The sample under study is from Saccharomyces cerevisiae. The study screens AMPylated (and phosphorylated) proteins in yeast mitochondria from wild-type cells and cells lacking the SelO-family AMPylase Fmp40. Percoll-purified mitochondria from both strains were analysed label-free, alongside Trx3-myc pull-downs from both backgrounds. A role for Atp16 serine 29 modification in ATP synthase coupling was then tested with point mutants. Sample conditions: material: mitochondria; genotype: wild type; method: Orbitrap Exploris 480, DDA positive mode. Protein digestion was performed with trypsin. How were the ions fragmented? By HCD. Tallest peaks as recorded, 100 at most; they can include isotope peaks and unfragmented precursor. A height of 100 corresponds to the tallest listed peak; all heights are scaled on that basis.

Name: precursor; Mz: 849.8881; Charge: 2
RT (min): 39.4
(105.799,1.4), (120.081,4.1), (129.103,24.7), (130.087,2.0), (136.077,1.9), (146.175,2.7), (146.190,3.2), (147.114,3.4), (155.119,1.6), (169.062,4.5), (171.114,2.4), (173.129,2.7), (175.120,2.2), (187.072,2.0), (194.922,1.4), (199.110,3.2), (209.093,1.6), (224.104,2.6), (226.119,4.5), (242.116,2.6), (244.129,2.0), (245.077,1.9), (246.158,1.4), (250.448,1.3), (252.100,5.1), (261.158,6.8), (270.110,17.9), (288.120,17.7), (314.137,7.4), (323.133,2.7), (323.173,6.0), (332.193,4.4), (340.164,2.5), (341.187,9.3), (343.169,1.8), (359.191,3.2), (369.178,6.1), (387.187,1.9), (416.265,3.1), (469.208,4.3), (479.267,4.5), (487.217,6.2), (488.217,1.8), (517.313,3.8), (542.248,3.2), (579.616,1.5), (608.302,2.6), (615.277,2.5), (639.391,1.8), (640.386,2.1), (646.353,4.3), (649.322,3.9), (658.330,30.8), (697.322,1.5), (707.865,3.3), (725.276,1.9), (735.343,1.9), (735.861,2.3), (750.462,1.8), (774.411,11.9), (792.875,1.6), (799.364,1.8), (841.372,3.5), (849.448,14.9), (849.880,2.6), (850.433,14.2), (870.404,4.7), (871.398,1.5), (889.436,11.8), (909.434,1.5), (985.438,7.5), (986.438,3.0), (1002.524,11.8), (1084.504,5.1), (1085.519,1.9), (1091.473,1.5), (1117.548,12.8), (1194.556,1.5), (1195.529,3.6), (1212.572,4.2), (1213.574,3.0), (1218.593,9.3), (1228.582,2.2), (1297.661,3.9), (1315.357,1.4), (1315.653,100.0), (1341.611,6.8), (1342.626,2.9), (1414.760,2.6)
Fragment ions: 147.114 (y1), 261.158 (y2), 332.193 (y3), 479.267 (y4), 608.302 (y5), 870.404 (y7), 985.438 (y8), 1084.504 (y9), 1212.572 (y10), 1341.611 (y11), 735.343 (y12++), 487.217 (b4), 615.277 (b5), 1091.473 (b9), 129.103 (y1-H2O), 130.087 (y1-NH3), 244.129 (y2-NH3), 1194.556 (y10-H2O), 1195.529 (y10-NH3), 340.164 (b3-H2O), 469.208 (b4-H2O), 697.322 (b6-NH3), 841.372 (precursor-NH3++), 120.081 (imm. F), 488.217 (b4 isotope), 986.438 (y8 isotope), 1213.574 (y10 isotope), 1342.626 (y11 isotope)
Proposed sequence: DNKEQVDFDEFANK (very high)
PTMs: none
Molecular formula: C73H107N19O28
Precursor mass error: +4.9 ppm
Matched intensity: 24%
Protein match: Medium-chain fatty acid ethyl ester synthase/esterase 2 (EHT1, P38295)
Observed mass: 1697.762 Da